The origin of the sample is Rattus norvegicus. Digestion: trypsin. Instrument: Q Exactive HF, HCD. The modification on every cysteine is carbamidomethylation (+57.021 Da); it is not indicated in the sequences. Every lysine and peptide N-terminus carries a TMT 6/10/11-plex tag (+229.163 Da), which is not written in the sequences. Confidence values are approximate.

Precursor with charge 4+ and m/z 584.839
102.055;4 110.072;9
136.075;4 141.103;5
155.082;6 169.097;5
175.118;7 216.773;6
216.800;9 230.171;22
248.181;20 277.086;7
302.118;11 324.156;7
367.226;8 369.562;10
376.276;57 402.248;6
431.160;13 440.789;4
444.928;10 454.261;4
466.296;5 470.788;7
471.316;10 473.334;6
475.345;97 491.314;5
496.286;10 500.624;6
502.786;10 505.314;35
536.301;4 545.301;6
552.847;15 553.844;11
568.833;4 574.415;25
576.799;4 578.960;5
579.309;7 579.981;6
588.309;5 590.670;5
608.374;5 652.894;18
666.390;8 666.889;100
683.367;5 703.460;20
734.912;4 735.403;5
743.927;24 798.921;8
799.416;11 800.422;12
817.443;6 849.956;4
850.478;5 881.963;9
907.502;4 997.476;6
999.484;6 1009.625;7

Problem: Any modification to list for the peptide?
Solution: Yes. Modification entry: oxidation on M11.

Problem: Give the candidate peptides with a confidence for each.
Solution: HVGKEPPEPGM[Oxidation]EVVK
Probability correct: 99%

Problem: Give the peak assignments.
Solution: 376.276: y_1 +K, 475.345: y_2 +V, 574.415: y_3 +V, 703.460: y_4 +E, 850.478: y_5 +M[Oxidation], 907.502: y_6 +G, 454.261: y_6^2, 502.786: y_7^2 +P, 367.226: b_1 +H, 466.296: b_2 +V, 440.789: b_4^2 +GK, 1009.625: b_5 +E, 505.314: b_5^2, 553.844: b_6^2 +P, 369.562: b_6^3, 666.889: b_8^2 +PE, 444.928: b_8^3, 743.927: b_10^2 +PG, 496.286: b_10^3, 817.443: b_11^2 +M[Oxidation], 545.301: b_11^3, 881.963: b_12^2 +E, 588.309: b_12^3, 470.788: y_7-CH4SO^2, 734.912: b_10-H2O^2, 735.403: b_10-NH3^2, 155.082: internal PG, 277.086: internal M[Oxidation]E, 302.118: internal PGM[Oxidation], 324.156: internal EPP, 431.160: internal EPGM[Oxidation], 102.055: E immonium, 110.072: H immonium, 230.171: cleaved tag